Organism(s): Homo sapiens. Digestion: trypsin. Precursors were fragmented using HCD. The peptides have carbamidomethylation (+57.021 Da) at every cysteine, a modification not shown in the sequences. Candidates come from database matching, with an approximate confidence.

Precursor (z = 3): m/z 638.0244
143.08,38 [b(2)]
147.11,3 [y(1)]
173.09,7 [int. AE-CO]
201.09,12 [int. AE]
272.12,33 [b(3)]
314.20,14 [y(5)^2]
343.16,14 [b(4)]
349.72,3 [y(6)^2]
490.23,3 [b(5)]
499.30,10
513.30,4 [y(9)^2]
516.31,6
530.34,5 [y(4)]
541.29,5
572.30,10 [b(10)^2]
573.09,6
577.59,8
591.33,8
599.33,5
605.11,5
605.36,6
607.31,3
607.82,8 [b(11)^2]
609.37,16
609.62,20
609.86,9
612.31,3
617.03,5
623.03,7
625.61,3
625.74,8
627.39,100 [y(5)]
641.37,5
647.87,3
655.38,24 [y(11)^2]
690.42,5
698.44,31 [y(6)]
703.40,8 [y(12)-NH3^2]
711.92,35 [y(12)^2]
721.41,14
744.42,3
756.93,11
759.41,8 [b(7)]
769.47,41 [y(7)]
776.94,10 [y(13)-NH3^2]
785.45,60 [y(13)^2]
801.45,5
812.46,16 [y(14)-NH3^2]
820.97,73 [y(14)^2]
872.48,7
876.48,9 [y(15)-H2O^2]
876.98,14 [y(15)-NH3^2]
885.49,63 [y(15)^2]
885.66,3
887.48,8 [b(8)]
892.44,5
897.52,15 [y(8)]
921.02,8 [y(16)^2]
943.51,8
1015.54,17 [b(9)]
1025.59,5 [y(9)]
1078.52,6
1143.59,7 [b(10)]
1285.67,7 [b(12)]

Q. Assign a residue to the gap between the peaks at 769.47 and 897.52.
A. Delta = 128.05; match: glutamine (Q) (residue mass 128.06).

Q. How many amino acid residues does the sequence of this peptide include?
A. It contains 17 residues.

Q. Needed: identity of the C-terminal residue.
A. K, lysine.

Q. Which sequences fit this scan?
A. AAEAFLRQQQAAPNLRK
Match probability: 99%
Lower-ranked matches: n/a